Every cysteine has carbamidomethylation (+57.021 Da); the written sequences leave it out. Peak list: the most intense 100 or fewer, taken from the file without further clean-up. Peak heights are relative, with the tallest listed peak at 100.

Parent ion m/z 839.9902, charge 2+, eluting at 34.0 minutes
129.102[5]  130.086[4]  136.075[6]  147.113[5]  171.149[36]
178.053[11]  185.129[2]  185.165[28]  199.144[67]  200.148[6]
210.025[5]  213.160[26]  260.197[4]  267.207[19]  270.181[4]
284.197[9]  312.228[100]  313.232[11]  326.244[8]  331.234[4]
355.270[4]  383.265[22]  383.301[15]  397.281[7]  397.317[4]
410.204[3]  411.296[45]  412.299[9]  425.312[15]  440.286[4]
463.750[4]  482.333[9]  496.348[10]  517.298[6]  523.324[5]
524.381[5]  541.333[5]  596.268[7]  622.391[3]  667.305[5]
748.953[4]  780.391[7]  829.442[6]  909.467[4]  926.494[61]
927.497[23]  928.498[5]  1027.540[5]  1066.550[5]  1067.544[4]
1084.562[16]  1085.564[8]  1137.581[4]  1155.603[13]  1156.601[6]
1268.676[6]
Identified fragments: 129.102 = y1-H2O, 130.086 = y1-NH3, 147.113 = y1, 171.149 = a2, 185.129 = internal IA, 185.165 = internal VI-CO, 199.144 = b2, 200.148 = b2 isotope, 213.160 = internal VI, 260.197 = y2, 284.197 = internal VIA, 312.228 = b3, 313.232 = b3 isotope, 326.244 = internal IVI, 331.234 = y3, 383.301 = a4, 397.281 = internal IVIA, 410.204 = internal PPTN, 411.296 = b4, 412.299 = b4 isotope, 425.312 = internal VIVI, 463.750 = y9++, 517.298 = y5, 524.381 = b5, 596.268 = internal PPTNGE, 829.442 = y8, 909.467 = y9-NH3, 926.494 = y9, 927.497 = y9 isotope, 928.498 = y9 2nd isotope, 1027.540 = y10, 1066.550 = y11-H2O, 1084.562 = y11, 1085.564 = y11 isotope, 1137.581 = y12-H2O, 1155.603 = y12, 1156.601 = y12 isotope, 1268.676 = y13
ID: VVIVIAGTPPTNGEAIK
Confidence in the match: 99%
Modifications: none | Molecular formula: C76H131N19O23 | Calculated monoisotopic mass: 1677.9665 Da | Intensity explained: 82% | Cleavages seen: 12 of 16 | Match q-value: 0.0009 | Observed mass: 1677.966 Da | Order taken from the database: P10-N12, G13-E14

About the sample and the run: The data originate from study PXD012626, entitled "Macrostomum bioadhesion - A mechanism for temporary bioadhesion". Sampled organism(s): Macrostomum lignano. The study identifies the proteins behind temporary adhesion in the flatworm Macrostomum lignano. Adhesive footprints from intact and tail-amputated worms, deglycosylated tail tissue, and lectin PNA pull-downs with blocked-lectin controls were analysed by LC-MS/MS after digestion with different proteases. Sample details: strain: DV1; material: adhesive footprints. The proteins were cleaved with trypsin. Fragmentation: HCD; instrument: Q Exactive.